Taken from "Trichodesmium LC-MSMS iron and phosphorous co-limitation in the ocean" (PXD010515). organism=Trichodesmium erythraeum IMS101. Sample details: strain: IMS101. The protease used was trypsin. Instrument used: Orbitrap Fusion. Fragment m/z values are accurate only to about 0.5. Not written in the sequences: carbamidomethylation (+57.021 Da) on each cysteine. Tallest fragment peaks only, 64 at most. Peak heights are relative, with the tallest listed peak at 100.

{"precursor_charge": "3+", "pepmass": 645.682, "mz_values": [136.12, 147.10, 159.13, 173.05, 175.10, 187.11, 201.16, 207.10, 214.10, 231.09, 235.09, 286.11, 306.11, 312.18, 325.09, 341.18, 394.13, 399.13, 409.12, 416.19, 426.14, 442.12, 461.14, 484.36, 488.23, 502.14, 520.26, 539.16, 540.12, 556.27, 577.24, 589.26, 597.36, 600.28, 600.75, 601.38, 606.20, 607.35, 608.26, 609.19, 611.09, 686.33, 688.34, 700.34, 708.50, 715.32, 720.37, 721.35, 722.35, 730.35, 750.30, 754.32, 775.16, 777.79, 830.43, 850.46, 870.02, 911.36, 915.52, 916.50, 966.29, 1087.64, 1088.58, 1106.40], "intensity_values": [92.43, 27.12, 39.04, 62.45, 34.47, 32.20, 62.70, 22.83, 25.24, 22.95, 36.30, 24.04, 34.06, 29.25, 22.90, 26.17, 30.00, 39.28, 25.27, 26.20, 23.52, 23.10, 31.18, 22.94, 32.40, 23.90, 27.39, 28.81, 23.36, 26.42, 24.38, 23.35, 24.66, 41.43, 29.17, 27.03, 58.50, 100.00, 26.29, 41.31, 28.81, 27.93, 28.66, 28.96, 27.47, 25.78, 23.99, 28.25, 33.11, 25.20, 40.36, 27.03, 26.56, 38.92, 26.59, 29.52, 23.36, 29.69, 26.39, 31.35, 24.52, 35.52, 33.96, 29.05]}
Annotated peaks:
175.10 → y_1
416.19 → y_3
600.28 → y_5
915.52 → y_7
1087.64 → y_9
600.75 → y_10 2+
708.50 → y_12 2+
235.09 → b_2
306.11 → b_3
520.26 → b_5
830.43 → b_8-H2O
207.10 → a_2
136.12 → imm. Y
159.13 → imm. W
Interpretation: YAALTQSLGDWELALKR (prob. 0.99)
PTMs: none
Chemical formula: C88H139N23O26
Calculated mass: 1934.0262 Da
Share of listed intensity explained: 24%
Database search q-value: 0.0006
Protein match: Tetratricopeptide TPR_2 (Tery_2266, Q112T0)
Organism: Trichodesmium erythraeum
Order not fixed by the main ion series: Y1-A2, L4-T5, Q6-S7, G9-D10, W11-E12, L13-A14, L15-K16